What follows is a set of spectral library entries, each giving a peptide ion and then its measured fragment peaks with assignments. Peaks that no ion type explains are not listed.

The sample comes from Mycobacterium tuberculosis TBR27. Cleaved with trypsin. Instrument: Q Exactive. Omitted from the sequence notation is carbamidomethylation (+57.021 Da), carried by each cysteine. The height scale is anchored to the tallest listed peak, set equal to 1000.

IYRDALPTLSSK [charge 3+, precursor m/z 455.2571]
-----
129.102;361 y1-H2O
129.111;21 immonium R
130.086;104 y1-NH3
136.076;79 immonium Y
147.113;153 y1
171.113;166 int PT-CO
181.097;145 int PT-H2O
183.149;147 int LP-CO
187.144;55 int TL-CO
197.129;130 int TL-H2O
199.108;118 int PT
201.123;50 int LS
211.144;83 int LP
215.139;72 int TL
216.135;67 y2-H2O
234.145;184 y2
294.181;74 int LPT-H2O
303.170;20 y3-H2O
312.191;30 int LPT
316.684;410 y6^2
321.177;371 y3
399.225;55 int PTLS
416.247;30 y4-H2O
433.258;22 b3
434.261;281 y4
435.199;71 int YRD
506.234;143 int YRDA
517.300;62 y5-H2O
535.308;314 y5
548.282;410 b4
591.324;532 a5
614.350;163 y6-H2O
616.840;50 y11-H2O^2
619.320;1000 b5
625.842;56 y11^2
626.345;64 y11^2 13C
632.360;714 y6
704.407;318 a6
732.404;451 b6
-----
ID confidence: near certain

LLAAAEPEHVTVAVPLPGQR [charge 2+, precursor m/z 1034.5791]
-----
175.119;82 y1
201.085;72 int AE
227.176;116 b2
256.165;82 int LAA
298.212;133 b3
327.203;106 int LAAA
369.250;76 b4
457.255;435 y4
667.388;1000 y6
750.416;126 y14^2
766.459;246 y7
837.497;532 y8
932.485;251 b9
1037.616;622 y10
1402.780;125 y13
1499.832;841 y14
1500.844;878 y14 13C
-----
ID confidence: near certain

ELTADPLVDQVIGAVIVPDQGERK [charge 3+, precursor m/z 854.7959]
-----
145.097;29 int TA-CO
173.092;129 int TA
183.149;108 int PL-CO
197.128;153 int VP
211.144;141 int PL
213.086;30 int DP
215.139;683 a2
225.123;130 b2-H2O
228.135;29 int QV
243.133;208 b2
244.093;110 int DQ
288.118;429 int TAD
303.211;34 y2
309.170;30 y5^2
310.212;113 int PLV
326.170;540 b3-H2O
341.218;56 int QVI
343.162;168 int VDQ
344.181;98 b3
397.208;169 b4-H2O
415.210;182 b4
425.238;193 int DPLV
456.243;29 int LVDQ
464.745;88 y8^2
512.233;76 b5-H2O
530.245;70 b5
553.293;157 int PLVDQ
599.327;24 y5-H2O
600.311;27 y5-NH3
609.286;31 b6-H2O
617.335;384 y5
652.366;209 int PLVDQV
691.390;59 y13^2
722.372;59 b7-H2O
732.362;32 y6
804.955;35 y15^2
812.403;32 y7-NH3
821.437;58 b8-H2O
829.414;1000 y7
839.441;34 b8
862.474;116 y16^2
912.006;69 y17^2
928.479;319 y8
1008.550;33 y19-NH3^2
1017.073;356 y19^2
1041.567;350 y9
1074.584;53 y20^2
1075.090;79 y20^2 13C
1140.629;231 y10
1160.618;33 y22^2
1211.660;136 y11
1268.698;408 y12
1381.777;301 y13
1480.858;48 y14
1481.841;73 y14 13C
-----
ID confidence: near certain

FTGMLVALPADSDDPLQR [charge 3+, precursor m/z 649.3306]
-----
120.081;160 immonium F
158.092;22 y1-NH3
175.119;135 y1
221.128;86 a2
249.123;40 b2
257.160;40 y4^2
278.147;37 a3
284.124;151 int PAD
284.196;87 int LVA
288.135;38 b3-H2O
290.117;30 int TGM
302.154;66 int GML
303.177;34 y2
306.144;32 b3
415.239;22 int MLVA
486.183;75 int PADSD
496.287;32 y4-NH3
513.315;1000 y4
548.252;25 y10-H2O^2
548.762;30 y10-H2O^2 13C
557.260;232 y10^2
601.211;90 int PADSDD
628.342;178 y5
629.337;38 y5 13C
690.336;85 y13-NH3^2
702.364;66 b7-H2O
720.376;66 b7
743.370;79 y6
815.455;32 b8-H2O
830.403;114 y7
945.424;216 y8
1016.464;186 y9
1095.508;30 y10-H2O
1113.517;239 y10
-----
ID confidence: near certain